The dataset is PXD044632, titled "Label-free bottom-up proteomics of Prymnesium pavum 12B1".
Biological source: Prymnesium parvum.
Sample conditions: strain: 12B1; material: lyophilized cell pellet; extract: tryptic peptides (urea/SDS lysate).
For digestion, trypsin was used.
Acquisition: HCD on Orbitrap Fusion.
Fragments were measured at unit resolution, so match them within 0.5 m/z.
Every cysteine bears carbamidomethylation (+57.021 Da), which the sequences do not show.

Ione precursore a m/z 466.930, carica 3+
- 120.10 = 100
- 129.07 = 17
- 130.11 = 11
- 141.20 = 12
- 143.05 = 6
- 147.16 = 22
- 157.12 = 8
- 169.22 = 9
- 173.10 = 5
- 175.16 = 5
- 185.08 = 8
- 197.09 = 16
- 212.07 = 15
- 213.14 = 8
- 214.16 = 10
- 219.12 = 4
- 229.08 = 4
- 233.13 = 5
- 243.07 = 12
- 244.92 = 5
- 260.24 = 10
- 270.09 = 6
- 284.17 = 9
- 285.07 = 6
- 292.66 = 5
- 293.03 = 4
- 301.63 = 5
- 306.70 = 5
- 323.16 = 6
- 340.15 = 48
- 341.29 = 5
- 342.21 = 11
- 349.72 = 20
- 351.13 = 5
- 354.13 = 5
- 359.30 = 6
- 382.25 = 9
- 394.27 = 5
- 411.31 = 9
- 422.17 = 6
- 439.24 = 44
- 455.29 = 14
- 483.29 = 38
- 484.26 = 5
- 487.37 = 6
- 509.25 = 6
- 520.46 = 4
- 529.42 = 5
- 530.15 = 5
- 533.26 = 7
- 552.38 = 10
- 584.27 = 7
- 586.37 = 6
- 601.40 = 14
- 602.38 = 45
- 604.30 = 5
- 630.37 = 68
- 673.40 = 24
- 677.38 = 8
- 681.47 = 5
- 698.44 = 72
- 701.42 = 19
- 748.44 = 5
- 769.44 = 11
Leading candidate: GRPATFAPNQVIK
How sure: confident, 99%
Elemental formula: C63H103N19O17
Calculated mass: 1397.7779 Da
Cleavages seen: 10 of 12
Protein match: peptidylprolyl isomerase (AB1Y20_008117, A0AB34IUI5)
Position in protein: 87-99
Organism: Prymnesium parvum
Measured neutral mass: 1397.768 Da
Order not fixed by the main ion series: G1-R2, P3-A4
Matched peaks: 120.10 imm(F), 129.07 y1-H2O, 147.16 y1, 197.09 b2-NH3, 214.16 b2, 260.24 y2, 342.21 b7-H2O^2 or y3-NH3, 349.72 y6^2, 359.30 y3, 382.25 b4, 455.29 a5, 483.29 b5, 484.26 b5 iso1, 487.37 y4, 509.25 y9^2, 601.40 y5, 630.37 b6, 698.44 y6, 701.42 b7, 769.44 y7